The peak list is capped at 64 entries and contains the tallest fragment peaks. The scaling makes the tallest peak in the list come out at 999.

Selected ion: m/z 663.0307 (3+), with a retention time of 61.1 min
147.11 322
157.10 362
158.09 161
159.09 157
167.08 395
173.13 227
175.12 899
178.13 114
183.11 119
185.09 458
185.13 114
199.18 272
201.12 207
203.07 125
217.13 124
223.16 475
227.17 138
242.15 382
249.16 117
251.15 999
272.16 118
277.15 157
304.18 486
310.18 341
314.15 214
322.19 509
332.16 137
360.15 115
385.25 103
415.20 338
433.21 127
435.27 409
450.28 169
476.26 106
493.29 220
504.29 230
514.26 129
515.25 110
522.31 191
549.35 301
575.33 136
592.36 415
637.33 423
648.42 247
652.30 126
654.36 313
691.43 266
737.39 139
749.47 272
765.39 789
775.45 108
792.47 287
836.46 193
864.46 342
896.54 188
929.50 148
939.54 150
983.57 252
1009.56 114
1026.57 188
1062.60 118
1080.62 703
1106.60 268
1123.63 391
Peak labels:
175.12: y1 +R
493.29: y3 +FK[Carbamyl]
592.36: y4 +V
691.43: y5 +V
792.47: y6 +T
939.54: y7 +F
1026.57: y8 +S
1123.63: y9 +P
251.15: b2 +HL
322.19: b3 +A
435.27: b4 +L
522.31: b5 +S
637.33: b6 +D
765.39: b7 +Q
864.46: b8 +V
158.09: y1-NH3
476.26: y3-NH3
575.33: y4-NH3
775.45: y6-NH3
1106.60: y9-NH3
304.18: b3-H2O
504.29: b5-H2O
223.16: a2
737.39: a7
836.46: a8
157.10: internal PS-CO
167.08: internal PS-H2O
173.13: internal LS-CO
183.11: internal LS-H2O
185.09: internal PS
185.13: internal LA
201.12: internal LS
203.07: internal SD
314.15: internal PSF-H2O
332.16: internal PSF
385.25: internal LALS
433.21: internal PSFT
Proposed sequence: HLALSDQVPSFTVVFK[Carbamyl]R
Certainty: 0.90
Mods: carbamylation on K16
Molecular formula: C91H143N25O25
Calculated monoisotopic mass: 1986.0687 Da
Error: +0.8 ppm
Share of listed intensity explained: 66%
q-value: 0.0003
Order taken from the database: H1-L2, F15-K16

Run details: The peptides result from digestion with trypsin. The experiment used HCD for fragmentation.